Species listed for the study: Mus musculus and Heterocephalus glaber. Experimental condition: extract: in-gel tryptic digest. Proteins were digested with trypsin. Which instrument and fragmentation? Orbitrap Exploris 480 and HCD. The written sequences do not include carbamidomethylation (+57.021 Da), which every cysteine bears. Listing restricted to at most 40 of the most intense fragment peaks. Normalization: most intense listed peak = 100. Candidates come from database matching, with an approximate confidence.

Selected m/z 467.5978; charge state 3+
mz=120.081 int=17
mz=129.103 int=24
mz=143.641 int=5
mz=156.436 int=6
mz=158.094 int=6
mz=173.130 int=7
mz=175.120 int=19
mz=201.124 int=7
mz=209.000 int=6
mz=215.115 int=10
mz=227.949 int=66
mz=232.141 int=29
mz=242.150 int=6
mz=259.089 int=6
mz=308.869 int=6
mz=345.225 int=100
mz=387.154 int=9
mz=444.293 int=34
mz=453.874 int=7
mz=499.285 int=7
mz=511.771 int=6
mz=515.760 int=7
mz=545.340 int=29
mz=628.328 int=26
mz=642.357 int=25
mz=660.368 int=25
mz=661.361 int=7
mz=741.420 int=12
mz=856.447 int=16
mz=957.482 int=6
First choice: KIQEELDTVIGR (confident, 99%)
Chemical formula: C60H105N17O21; Precursor neutral mass: 1399.772 Da; Order not shown by the fragments: K1-E4
Peak labels:
mz,ion
158.094,y1-NH3
173.130,internal TV-CO
175.120,y1
201.124,internal TV
215.115,y2-NH3
232.141,y2
242.150,internal IQ
345.225,y3
387.154,internal QEE
444.293,y4
499.285,b4
545.340,y5
628.328,b5
642.357,y6-H2O
660.368,y6
741.420,b6
856.447,b7
957.482,b8